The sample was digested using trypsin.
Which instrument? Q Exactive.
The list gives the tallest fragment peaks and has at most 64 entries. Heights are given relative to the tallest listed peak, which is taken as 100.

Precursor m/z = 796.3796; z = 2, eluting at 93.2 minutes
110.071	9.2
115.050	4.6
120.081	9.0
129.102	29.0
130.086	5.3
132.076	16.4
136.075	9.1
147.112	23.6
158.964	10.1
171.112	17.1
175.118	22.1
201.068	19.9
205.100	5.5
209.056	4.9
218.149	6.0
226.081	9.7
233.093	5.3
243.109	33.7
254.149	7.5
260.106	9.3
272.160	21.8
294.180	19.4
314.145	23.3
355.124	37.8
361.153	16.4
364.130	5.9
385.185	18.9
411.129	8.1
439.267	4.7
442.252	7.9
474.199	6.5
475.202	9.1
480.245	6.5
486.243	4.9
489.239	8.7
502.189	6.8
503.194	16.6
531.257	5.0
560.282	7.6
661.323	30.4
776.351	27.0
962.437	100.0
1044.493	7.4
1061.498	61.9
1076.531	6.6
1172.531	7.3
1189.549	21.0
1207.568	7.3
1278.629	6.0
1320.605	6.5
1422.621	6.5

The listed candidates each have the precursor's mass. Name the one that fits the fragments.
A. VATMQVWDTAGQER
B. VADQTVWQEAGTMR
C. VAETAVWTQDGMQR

Answer: A
The b and y ions that match come to 12 for A, 2 for B and 2 for C.

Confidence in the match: 0.99
Peak assignments: b2 = 171.112; y1 = 175.118; TM-CO internal = 205.100; TM internal = 233.093; b3-H2O = 254.149; MQ internal = 260.106; b3 = 272.160; TMQ internal = 361.153; b4-H2O = 385.185; WDTA internal = 474.199; y4 = 489.239; b5 = 531.257; y5 = 560.282; y6 = 661.323; y7 = 776.351; y8 = 962.437; y9 = 1061.498; y10-NH3 = 1172.531; y10 = 1189.549; y11 = 1320.605